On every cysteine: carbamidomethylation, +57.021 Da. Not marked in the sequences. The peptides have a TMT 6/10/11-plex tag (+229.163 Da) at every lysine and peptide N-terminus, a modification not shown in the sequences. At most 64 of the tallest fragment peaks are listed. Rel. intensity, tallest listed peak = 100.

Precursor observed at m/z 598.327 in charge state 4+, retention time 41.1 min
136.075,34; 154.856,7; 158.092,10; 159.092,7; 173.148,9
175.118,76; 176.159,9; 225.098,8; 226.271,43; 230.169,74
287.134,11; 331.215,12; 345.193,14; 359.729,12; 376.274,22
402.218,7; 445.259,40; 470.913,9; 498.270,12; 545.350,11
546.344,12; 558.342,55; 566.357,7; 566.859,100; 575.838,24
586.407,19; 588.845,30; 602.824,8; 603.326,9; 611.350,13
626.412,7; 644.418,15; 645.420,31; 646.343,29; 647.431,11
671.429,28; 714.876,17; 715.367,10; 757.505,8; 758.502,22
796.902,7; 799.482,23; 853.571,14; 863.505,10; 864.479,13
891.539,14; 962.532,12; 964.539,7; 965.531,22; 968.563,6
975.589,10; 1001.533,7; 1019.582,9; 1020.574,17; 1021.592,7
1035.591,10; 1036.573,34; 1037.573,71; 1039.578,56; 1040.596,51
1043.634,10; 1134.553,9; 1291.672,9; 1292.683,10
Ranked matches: {"NTLIQYHSIEEDKWR": "fairly high, 95%"}
Share of listed intensity explained: 35%
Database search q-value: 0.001
Organism: Homo sapiens
Observed mass: 2389.279 Da
Stretches of unproven order: N1-T2, I9-E10, E11-D12, K13-W14
Ion assignments: 136.075: Y immonium, 158.092: y1-NH3, 159.092: W immonium, 175.118: y1, 230.169: tag ion, 359.729: y3 2+, 402.218: y7 3+, 445.259: b2, 558.342: b3, 602.824: y7 2+, 603.326: y7 2+ isotope, 646.343: y8 2+, 671.429: b4, 714.876: b10 2+, 799.482: b5, 962.532: b6, 1291.672: y8, 1292.683: y8 isotope

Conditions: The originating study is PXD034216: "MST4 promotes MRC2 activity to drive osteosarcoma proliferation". The sample was sourced from Homo sapiens. Sample conditions: strain: SaOS-2; material: osteosarcoma cells; tmt mix: MST4 overexpression and empty vector control, three replicates each. Enzymatic digestion was performed using trypsin. Instrument: Orbitrap Fusion; fragmentation: HCD.